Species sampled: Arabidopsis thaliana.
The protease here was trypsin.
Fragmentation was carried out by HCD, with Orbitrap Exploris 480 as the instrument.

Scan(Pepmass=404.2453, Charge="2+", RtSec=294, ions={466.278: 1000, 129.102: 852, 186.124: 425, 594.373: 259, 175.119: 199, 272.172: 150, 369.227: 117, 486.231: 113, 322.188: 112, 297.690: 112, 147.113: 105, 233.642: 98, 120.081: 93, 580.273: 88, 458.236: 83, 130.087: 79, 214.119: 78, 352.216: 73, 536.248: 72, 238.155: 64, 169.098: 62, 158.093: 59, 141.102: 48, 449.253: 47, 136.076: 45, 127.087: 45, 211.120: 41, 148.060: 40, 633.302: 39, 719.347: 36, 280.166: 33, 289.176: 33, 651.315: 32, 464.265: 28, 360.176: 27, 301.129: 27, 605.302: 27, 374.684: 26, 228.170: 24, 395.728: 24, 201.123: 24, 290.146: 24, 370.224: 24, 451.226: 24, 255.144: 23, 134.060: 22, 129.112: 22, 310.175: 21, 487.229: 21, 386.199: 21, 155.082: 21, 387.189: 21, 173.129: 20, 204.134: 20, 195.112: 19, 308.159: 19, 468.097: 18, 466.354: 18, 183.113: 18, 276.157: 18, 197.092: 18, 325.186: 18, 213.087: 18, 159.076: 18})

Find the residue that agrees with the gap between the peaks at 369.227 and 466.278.
The residue matching the gap of 97.051 is proline (P), residue mass 97.053.

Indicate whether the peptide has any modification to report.
No, none.

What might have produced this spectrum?
1. NVKPPPR, 98%

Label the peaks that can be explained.
158.093 y1-NH3+ | 175.119 y1+ | 186.124 a2+ | 195.112 PP internal | 197.092 b2-NH3+ | 214.119 b2+ | 228.170 VK internal | 233.642 y4++ | 255.144 y2-NH3+ | 272.172 y2+ | 289.176 y5-NH3++ | 297.690 y5++ | 325.186 b3-NH3+ | 369.227 y3+ | 395.728 precursor-NH3++ | 449.253 y4-NH3+ | 466.278 y4+ | 594.373 y5+

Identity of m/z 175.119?
m/z 175.119 is due to y1+, that is, the last residue (R), charge 1+.

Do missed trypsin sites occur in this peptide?
No, none.